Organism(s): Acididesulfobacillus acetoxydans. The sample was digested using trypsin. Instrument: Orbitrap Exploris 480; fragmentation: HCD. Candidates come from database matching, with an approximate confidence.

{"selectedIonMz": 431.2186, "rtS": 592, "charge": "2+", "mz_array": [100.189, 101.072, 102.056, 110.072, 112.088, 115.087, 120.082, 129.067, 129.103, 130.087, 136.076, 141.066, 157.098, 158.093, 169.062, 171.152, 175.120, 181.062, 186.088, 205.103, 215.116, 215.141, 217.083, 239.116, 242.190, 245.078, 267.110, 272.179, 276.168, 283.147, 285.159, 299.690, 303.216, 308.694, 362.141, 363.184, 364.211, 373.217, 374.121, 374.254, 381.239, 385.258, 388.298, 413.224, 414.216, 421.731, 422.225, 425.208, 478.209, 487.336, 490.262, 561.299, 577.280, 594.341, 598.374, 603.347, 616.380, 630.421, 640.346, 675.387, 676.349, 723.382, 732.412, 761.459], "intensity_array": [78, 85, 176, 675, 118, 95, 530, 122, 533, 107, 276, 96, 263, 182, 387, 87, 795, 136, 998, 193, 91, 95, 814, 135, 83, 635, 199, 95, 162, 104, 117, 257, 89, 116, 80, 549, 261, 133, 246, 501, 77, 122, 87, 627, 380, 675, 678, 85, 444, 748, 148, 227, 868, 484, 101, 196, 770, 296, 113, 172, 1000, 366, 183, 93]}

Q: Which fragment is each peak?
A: 101.07 = Q immonium | 112.09 = R-NH3 immonium | 158.09 = a(2)+ | 169.06 = b(2)-NH3+ | 175.12 = y(1)+ | 186.09 = b(2)+ | 215.12 = y(2)-NH3+ | 285.16 = b(3)+ | 363.18 = y(3)+ | 478.21 = y(4)+ | 577.28 = y(5)+ | 676.35 = y(6)+

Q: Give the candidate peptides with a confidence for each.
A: GQVVDMGR (very high)

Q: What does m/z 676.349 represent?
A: At m/z 676.349: y(6)+, corresponding to the last 6 residues (VVDMGR), charge 1+.